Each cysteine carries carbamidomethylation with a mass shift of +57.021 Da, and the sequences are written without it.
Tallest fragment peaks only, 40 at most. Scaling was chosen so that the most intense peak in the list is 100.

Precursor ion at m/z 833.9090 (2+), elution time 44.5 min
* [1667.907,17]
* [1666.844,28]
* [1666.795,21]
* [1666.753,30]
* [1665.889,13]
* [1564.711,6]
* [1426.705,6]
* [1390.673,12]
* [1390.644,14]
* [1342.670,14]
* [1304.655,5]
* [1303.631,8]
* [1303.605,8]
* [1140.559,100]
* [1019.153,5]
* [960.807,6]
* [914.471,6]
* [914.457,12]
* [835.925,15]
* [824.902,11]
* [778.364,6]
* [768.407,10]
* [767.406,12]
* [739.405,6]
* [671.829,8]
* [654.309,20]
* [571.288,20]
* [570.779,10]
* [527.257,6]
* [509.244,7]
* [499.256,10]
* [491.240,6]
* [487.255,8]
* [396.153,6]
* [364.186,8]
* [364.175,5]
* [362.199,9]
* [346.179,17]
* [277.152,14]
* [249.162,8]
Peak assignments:
y3 +QSK 362.199
y4 +E 491.240
y5 +Y 654.309
y6 +L 767.406
y7 +F 914.457
y9 +PE 1140.559
y9^2+ 570.779
y10 +Y 1303.631
y11 +S 1390.644
b2 +IY 277.152
b3 +S 364.186
b4 +Y 527.257
b3-H2O 346.179
b4-H2O 509.244
a2 249.162
a4 499.256
precursor-H2O^2+ 824.902
precursor 1666.795
internal PEFL 487.255
y6 13C 768.407
Top hit: IYSYPEFLYEQSK (near certain, 99%)
PTMs: none
Chemical formula: C80H111N15O24
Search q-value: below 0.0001

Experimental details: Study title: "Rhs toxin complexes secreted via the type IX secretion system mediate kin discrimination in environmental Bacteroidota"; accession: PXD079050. The biological source of the sample is Chryseobacterium nematophagum. Sample details: material: culture supernatant (secreted proteins); time: overnight culture; extract: TCA precipitation. For digestion, trypsin was used. Note that the instrument was timsTOF HT.